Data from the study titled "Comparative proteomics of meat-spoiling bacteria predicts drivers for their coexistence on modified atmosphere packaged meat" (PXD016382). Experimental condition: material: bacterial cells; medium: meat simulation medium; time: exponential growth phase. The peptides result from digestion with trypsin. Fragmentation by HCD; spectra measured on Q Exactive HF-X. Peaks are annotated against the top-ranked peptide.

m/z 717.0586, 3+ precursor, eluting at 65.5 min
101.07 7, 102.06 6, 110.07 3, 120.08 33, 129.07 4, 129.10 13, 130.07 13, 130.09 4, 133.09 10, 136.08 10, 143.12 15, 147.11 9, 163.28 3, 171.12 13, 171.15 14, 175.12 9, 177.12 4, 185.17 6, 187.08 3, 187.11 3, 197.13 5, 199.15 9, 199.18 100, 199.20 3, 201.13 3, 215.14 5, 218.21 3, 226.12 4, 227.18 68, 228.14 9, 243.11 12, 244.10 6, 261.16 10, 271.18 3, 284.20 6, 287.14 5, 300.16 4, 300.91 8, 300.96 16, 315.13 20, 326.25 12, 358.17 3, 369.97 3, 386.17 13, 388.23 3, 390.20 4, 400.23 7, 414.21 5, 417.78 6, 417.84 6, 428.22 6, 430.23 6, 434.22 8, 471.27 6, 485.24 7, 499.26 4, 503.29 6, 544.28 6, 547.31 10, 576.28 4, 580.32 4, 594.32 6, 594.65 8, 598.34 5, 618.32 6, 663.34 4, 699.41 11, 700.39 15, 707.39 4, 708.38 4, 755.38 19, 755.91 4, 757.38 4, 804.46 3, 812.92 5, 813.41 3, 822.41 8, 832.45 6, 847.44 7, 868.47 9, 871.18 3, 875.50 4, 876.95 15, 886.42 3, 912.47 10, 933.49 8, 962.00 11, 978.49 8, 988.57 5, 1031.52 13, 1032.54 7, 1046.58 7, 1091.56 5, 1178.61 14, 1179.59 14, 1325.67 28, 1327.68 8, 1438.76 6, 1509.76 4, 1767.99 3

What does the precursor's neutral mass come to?
2148.154 Da, found by subtracting 1.00728 from the m/z and multiplying the difference by 3.

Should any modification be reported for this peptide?
No, none to report.

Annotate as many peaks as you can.
y1 +K	147.11
y2 +N	261.16
y4 +EL	503.29
y5 +D	618.32
y6 +H	755.38
y7 +L	868.47
y8 +Y	1031.52
y9 +F	1178.61
y10 +F	1325.67
y10^2	663.34
y11 +I	1438.76
y13^2 +DA	812.92
y15^2 +GA	876.95
y16^2 +A	912.47
y17^2 +V	962.00
b2 +LI	227.18
b3 +V	326.25
y1-18	129.10
y1-17	130.09
a2	199.18
int. AG-28	101.07
int. AG	129.07
int. VA-28	143.12
int. VA	171.12
int. AD	187.08
int. LN	228.14
int. GAD	244.10
int. IVA	284.20
int. DAI	300.16
int. AGAD	315.13
immonium E	102.06
immonium H	110.07
immonium F	120.08
immonium Y	136.08

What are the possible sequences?
* LIVAGADAIFFYLHDELNK (confidence 99%)

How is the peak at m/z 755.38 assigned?
The annotation at m/z 755.38 is y6, which stands for the last 6 residues (HDELNK), charge 1+.

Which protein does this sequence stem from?
IMP dehydrogenase (KII88_04455, A0AB35FZQ5, Leuconostoc gelidum), residues 126 to 144 (shared; other genes: 2).

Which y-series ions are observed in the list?
y1, y2, y4, y5, y6, y7, y8, y9, y10, y11, y13, y15, y16 and y17.